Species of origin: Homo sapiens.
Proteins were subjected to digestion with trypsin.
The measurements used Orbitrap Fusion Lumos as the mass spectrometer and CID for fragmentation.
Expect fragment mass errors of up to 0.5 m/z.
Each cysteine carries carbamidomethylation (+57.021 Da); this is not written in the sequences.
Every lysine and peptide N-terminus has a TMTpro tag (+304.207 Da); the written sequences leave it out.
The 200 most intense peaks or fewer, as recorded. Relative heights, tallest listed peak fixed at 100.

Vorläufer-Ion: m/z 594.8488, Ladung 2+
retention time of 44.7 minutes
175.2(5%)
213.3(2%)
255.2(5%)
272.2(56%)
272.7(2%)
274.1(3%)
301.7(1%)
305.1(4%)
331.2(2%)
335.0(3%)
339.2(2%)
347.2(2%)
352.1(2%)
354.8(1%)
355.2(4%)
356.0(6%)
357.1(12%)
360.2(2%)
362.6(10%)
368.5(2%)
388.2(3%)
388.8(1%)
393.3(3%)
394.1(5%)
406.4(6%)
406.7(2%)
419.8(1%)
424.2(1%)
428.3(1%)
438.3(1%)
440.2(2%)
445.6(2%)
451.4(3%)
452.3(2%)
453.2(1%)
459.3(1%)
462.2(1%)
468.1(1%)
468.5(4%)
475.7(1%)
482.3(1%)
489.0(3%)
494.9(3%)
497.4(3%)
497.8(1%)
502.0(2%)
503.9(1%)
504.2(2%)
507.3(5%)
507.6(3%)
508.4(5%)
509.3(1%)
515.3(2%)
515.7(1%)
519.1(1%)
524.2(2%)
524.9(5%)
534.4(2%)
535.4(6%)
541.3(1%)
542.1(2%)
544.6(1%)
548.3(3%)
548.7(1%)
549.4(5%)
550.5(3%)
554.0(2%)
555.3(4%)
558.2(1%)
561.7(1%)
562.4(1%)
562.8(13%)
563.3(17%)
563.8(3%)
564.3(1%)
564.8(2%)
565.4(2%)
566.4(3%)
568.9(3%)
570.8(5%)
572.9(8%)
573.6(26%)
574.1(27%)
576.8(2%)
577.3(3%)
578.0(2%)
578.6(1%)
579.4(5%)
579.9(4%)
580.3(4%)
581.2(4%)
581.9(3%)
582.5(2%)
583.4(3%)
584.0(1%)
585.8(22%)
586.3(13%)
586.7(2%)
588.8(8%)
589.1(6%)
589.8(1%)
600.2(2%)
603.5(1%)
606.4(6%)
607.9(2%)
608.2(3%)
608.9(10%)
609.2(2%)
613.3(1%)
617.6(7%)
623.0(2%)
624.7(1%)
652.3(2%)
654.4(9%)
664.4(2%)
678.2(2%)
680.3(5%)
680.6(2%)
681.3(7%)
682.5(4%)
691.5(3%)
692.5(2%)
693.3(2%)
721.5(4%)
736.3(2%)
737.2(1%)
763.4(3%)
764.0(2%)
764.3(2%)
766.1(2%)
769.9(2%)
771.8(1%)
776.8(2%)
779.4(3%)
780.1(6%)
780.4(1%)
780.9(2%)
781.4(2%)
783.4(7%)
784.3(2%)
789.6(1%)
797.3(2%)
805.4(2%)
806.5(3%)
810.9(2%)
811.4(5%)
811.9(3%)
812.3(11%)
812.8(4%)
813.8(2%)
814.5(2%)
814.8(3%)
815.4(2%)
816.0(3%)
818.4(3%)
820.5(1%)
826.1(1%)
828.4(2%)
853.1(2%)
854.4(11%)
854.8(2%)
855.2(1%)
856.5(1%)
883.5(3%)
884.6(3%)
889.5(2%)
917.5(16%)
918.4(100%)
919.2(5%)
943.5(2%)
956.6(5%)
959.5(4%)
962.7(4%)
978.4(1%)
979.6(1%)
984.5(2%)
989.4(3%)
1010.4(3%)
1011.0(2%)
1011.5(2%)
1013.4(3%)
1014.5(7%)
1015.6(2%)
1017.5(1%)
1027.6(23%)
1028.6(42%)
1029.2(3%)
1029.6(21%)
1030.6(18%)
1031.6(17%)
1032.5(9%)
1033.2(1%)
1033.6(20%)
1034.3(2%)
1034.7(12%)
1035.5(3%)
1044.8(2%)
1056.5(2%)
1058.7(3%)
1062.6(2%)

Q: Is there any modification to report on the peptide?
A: None to report.

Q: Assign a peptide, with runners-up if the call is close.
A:
- TEVSPVPR (firm)

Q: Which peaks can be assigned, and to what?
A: 175.2 (y1 +R) | 272.2 (y2 +P) | 555.3 (y5 +SPV) | 654.4 (y6 +V) | 783.4 (y7 +E) | 406.4 (b1 +T) | 535.4 (b2 +E) | 721.5 (b4 +VS) | 818.4 (b5 +P) | 917.5 (b6 +V) | 606.4 (a3) | 585.8 (precursor-H2O²⁺) | 784.3 (y7 isotope)